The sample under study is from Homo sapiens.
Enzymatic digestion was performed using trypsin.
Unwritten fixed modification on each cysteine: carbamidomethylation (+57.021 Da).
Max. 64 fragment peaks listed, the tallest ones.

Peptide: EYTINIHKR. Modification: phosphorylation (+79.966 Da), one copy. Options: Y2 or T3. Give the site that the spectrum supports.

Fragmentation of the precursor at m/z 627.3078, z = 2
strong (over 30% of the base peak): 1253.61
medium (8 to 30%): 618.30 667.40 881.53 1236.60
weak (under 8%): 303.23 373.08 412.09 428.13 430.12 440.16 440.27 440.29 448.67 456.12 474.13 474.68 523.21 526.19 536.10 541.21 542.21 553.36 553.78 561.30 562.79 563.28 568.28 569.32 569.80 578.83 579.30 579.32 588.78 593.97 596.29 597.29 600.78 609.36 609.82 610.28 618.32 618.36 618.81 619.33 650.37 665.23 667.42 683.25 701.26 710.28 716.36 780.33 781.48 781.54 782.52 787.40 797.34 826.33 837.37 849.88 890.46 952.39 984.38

With the modification on Y2 there is a fit to b2 at 373.08 and y7 at 881.53; with it on T3 there is not. The site turns out to be Y2: EY(+79.97)TINIHKR.

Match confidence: 0.99
Peak identities: y3 at 440.27; y4 at 553.36; y5 at 667.40; y7 at 881.53; y8++ at 562.79; b2 at 373.08; b3 at 474.13; b5 at 701.26; y5-NH3 at 650.37; y8-H2O++ at 553.78; b3-H2O at 456.12; b5-H2O at 683.25; precursor-H2O++ at 618.30; precursor at 1253.61